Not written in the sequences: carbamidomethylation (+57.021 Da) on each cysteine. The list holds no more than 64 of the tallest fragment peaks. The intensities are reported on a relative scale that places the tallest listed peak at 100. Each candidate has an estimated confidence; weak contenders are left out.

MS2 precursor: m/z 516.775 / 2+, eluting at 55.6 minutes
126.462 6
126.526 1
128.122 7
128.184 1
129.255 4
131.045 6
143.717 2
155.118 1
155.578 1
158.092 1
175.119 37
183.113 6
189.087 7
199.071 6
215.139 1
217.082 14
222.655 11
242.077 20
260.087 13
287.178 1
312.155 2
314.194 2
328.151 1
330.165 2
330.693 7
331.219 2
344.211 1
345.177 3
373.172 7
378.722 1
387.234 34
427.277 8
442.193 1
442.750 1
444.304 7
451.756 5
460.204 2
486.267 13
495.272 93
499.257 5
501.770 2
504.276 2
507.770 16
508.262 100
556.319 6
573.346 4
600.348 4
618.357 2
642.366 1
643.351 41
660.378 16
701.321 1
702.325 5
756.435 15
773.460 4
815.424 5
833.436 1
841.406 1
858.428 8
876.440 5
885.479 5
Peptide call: [+43.0058]-SEISELRR
Estimated probability: 0.90
Mods: carbamylation on the N-terminus | Elemental formula: C41H73N15O16 | Calculated monoisotopic mass: 1031.5360 Da | Intensity explained: 72% | Bonds covered: 7 of 7 | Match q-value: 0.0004 | Order not fixed by the main ion series: none
Assigned peaks:
131.045	b1
158.092	y1-NH3
175.119	y1
189.087	internal SE-CO
199.071	internal SE-H2O
217.082	internal SE
242.077	b2-H2O
260.087	b2
287.178	y4++
312.155	internal EIS-H2O
314.194	y2-NH3
330.165	internal EIS
330.693	y5++
331.219	y2
345.177	a3
373.172	b3
378.722	y6-NH3++
387.234	y6++
427.277	y3-NH3
442.193	b4-H2O
442.750	y7-H2O++
444.304	y3
451.756	y7++
460.204	b4
486.267	internal SELR
507.770	p-H2O++
508.262	p-NH3++
556.319	y4-NH3
573.346	y4
642.366	y5-H2O
643.351	y5-NH3
660.378	y5
702.325	b6
756.435	y6-NH3
773.460	y6
841.406	b7-NH3
858.428	b7
885.479	y7-NH3

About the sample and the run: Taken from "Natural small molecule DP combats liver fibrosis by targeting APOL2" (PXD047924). The sample is from Homo sapiens. Recorded for this sample: strain: LX-2; material: hepatic stellate cells (live-cell labeling); comparison: 10 µM DP-PT probe versus no-probe control. The protease here was trypsin. Fragmentation was carried out by HCD, with Q Exactive as the instrument.